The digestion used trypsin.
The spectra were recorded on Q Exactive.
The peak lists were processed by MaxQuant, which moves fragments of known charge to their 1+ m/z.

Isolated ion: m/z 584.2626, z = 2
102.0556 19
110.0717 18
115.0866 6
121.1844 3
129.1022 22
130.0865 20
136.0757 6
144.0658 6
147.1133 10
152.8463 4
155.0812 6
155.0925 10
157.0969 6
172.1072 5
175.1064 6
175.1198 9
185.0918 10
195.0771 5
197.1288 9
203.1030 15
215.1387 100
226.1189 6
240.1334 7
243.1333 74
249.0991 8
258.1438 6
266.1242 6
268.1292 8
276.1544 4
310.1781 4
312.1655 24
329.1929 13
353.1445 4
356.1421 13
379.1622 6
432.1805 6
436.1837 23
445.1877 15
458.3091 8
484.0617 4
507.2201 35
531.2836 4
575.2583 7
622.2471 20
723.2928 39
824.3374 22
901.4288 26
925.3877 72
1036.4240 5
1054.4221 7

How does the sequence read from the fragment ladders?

With a charge of 2+, the precursor at m/z 584.2626 amounts to 1166.511 Da as a neutral molecule.

Stepping through the y ions from the C-terminus, beginning from water plus a proton (19.018):
y1 147.1133: +128.0955 = K
y2 276.1544: +129.0411 = E
y3 436.1837: +160.0293 = C(+57.02)
y4 507.2201: +71.0364 = A
y5 622.2471: +115.0270 = D
y6 723.2928: +101.0457 = T
y7 824.3374: +101.0446 = T
y8 925.3877: +101.0503 = T
y9 1054.4221: +129.0344 = E
The last y ion falls 113.10 short of MH+, which corresponds to L/I

The peptide that matches is LETTTDAC(+57.02)EK, with a calculated mass of 1166.513 Da. Caveat: nothing in these steps tells L from I.

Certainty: 99%
Fragment assignments: 102.06 (immonium E) | 129.10 (y1-H2O) | 130.09 (y1-NH3) | 147.11 (y1) | 175.11 (internal TT-CO) | 185.09 (internal TT-H2O) | 203.10 (internal TT) | 215.14 (a2) | 243.13 (b2) | 258.14 (y2-H2O) | 276.15 (y2) | 353.14 (y6-H2O(2+)) | 436.18 (y3) | 507.22 (y4) | 575.26 (precursor-H2O(2+)) | 622.25 (y5) | 723.29 (y6) | 824.34 (y7) | 925.39 (y8) | 1036.42 (y9-H2O) | 1054.42 (y9)